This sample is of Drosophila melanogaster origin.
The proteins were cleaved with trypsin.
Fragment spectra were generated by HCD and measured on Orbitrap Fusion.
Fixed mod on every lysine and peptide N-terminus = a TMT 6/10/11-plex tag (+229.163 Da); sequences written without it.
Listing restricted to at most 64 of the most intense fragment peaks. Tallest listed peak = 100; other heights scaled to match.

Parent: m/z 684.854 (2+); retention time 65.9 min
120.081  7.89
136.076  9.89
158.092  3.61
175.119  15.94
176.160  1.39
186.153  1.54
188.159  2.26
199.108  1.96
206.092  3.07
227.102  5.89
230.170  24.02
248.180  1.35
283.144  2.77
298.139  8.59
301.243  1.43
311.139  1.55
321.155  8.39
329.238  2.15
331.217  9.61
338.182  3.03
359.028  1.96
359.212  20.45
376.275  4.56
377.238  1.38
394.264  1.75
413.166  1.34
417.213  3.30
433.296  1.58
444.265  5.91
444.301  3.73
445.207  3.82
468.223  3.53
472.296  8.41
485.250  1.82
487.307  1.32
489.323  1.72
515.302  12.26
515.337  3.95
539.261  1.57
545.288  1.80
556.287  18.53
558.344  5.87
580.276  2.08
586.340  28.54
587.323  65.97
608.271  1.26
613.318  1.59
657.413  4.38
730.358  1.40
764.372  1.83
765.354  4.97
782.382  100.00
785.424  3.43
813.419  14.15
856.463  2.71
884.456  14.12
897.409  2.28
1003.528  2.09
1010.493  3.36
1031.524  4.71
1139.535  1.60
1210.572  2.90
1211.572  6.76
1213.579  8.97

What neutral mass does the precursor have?
The m/z less the proton mass (1.00728), all multiplied by 2, is 1367.693 Da.

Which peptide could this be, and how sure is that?
1. EIDPEAFYR 0.99

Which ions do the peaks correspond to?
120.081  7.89 immonium F
136.076  9.89 immonium Y
158.092  3.61 y1-NH3
175.119  15.94 y1
176.160  1.39 ?
186.153  1.54 ?
188.159  2.26 ?
199.108  1.96 int(PE-CO)
206.092  3.07 ?
227.102  5.89 int(PE)
230.170  24.02 tag ion
248.180  1.35 ?
283.144  2.77 int(FY-CO)
298.139  8.59 int(PEA)
301.243  1.43 ?
311.139  1.55 int(FY)
321.155  8.39 y2-NH3
329.238  2.15 ?
331.217  9.61 a1
338.182  3.03 y2
359.028  1.96 ?
359.212  20.45 b1
376.275  4.56 ?
377.238  1.38 ?
394.264  1.75 ?
413.166  1.34 int(DPEA)
417.213  3.30 ?
433.296  1.58 ?
444.265  5.91 ?
444.301  3.73 a2
445.207  3.82 int(PEAF)
468.223  3.53 y3-NH3
472.296  8.41 b2
485.250  1.82 y3
487.307  1.32 ?
489.323  1.72 ?
515.302  12.26 ?
515.337  3.95 ?
539.261  1.57 y4-NH3
545.288  1.80 ?
556.287  18.53 y4
558.344  5.87 ?
580.276  2.08 ?
586.340  28.54 ?
587.323  65.97 b3
608.271  1.26 int(PEAFY)
613.318  1.59 ?
657.413  4.38 ?
730.358  1.40 ?
764.372  1.83 y6-H2O
765.354  4.97 y6-NH3
782.382  100.00 y6
785.424  3.43 a5
813.419  14.15 b5
856.463  2.71 a6
884.456  14.12 b6
897.409  2.28 y7
1003.528  2.09 a7
1010.493  3.36 y8
1031.524  4.71 b7
1139.535  1.60 ?
1210.572  2.90 ?
1211.572  6.76 ?
1213.579  8.97 ?

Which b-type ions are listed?
b1, b2, b3, b5, b6 and b7.

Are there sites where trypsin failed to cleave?
Missed cleavages: none.

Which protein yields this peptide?
Protein purity of essence (poe, Q9VLT5), residues 2717 to 2725.